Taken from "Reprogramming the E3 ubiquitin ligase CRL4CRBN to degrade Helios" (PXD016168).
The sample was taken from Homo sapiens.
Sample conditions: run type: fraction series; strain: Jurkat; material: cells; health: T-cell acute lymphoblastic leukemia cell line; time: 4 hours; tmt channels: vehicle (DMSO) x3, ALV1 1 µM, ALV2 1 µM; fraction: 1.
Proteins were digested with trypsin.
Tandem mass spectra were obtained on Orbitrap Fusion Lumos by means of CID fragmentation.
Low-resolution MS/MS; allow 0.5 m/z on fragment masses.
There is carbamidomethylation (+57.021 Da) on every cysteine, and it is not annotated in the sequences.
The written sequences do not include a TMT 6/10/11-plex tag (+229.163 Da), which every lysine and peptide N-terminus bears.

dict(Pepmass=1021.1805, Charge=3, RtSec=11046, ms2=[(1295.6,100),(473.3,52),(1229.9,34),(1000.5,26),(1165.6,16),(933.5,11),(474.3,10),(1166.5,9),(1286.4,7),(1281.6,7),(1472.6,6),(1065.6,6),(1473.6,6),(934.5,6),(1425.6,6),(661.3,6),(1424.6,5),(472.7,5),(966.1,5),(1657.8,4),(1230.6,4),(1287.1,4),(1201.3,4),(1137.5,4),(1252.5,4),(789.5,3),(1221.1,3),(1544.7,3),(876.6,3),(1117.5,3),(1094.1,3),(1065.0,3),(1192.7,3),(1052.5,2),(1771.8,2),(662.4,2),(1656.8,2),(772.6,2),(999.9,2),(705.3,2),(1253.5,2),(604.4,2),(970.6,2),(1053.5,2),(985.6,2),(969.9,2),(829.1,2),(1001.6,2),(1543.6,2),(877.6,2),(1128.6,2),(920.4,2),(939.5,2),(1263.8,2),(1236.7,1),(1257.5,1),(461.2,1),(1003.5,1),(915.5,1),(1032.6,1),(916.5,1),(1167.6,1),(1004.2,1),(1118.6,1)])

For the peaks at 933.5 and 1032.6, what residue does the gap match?
With a residue mass of 99.1, valine (V) matches the gap of 99.1.

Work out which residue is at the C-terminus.
K, lysine.

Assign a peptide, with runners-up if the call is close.
SQMESM[Oxidation]LISGYALNCVVGSQGMPK
P(correct): 85%
Next best: SQM[Oxidation]ESMLISGYALNCVVGSQGMPK, probability 15%

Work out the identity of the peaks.
y2 = 473.3 | y2 iso1 = 474.3 | y3 = 604.4 | y4 = 661.3 | y4 iso1 = 662.4 | b4 = 705.3 | y5 = 789.5 | y6 = 876.6 | y6 iso1 = 877.6 | y7 = 933.5 | y7 iso1 = 934.5 | b15^2+ = 966.1 | y8 = 1032.6 | b7 = 1052.5 | b7 iso1 = 1053.5 | b17^2+ = 1065.0 | b8 = 1165.6 | b8 iso1 = 1166.5 | b21^2+ = 1229.9 | b9 = 1252.5 | b9 iso1 = 1253.5 | a10 = 1281.6 | b22^2+ = 1295.6 | b11 = 1472.6 | b11 iso1 = 1473.6 | b13 = 1656.8